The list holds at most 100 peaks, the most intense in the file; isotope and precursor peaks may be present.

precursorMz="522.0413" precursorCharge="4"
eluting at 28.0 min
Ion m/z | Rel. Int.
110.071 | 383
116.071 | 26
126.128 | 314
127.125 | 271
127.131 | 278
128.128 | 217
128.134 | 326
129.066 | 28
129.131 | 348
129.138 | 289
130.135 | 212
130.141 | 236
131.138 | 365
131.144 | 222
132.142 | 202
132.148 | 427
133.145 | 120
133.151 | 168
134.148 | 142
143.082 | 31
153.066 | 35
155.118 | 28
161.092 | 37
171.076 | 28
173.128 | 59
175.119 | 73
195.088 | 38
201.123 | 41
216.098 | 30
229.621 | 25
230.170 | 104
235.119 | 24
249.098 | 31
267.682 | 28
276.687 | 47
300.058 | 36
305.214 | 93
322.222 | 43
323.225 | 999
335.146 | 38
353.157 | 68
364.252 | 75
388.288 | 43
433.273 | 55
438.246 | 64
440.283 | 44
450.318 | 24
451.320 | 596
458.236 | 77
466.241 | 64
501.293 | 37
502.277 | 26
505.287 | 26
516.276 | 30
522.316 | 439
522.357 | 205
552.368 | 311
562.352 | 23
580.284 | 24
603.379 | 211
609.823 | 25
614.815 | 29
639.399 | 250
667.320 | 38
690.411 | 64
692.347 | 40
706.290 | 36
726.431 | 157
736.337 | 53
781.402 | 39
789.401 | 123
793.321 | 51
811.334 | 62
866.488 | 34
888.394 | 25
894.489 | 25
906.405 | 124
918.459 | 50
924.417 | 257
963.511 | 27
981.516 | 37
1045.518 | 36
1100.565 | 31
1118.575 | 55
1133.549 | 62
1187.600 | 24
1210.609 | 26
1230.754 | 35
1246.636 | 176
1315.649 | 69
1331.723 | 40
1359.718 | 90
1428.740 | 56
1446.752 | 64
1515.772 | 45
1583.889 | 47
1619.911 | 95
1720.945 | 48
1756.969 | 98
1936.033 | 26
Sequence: [+304.2071]-ISQHGGSSTSLSSTK[+304.2071]
Reliability: 90%
Modifications: a TMTpro tag on the N-terminus and a TMTpro tag on K15 | Elemental formula: C75[13C]14H151N21[15N]4O31 | Intensity explained: 57% | Backbone bonds with an ion: 5 of 14 | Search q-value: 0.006 | From protein: Serine/threonine-protein kinase DCLK1 (Dclk1, O08875) | Location: 39-53 | Taxon: Rattus norvegicus | Precursor neutral mass: 2084.136 Da
Labelled peaks:
- y_1, 451.320
- reporter, 132.148
- imm(H), 110.071
- reporter, 131.138
- reporter, 129.131
- reporter, 128.134
- reporter, 126.128
- y_2, 552.368
- reporter, 129.138
- reporter, 127.131
- reporter, 127.125
- y_3, 639.399
- reporter, 130.141
- reporter, 131.144
- reporter, 128.128
- reporter, 130.135
- reporter, 132.142
- b_10, 1246.636
- reporter, 133.151
- y_4, 726.431
- reporter, 134.148
- reporter, 133.145
- whole tag, 305.214
- b_11, 1359.718
- int. SQH, 353.157
- b_12, 1446.752
- b_12-H2O, 1428.740
- y_2²⁺, 276.687
- b_13-H2O, 1515.772
- a_11, 1331.723
- int. SQH-H2O, 335.146
- b_6-H2O, 866.488
- b_10-H2O²⁺, 614.815
- y_2-H2O²⁺, 267.682

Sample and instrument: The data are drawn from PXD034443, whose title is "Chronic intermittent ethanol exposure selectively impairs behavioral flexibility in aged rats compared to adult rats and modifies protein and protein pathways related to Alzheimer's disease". The sample material stems from Rattus norvegicus. Protease used: trypsin. Instrument: Q Exactive HF.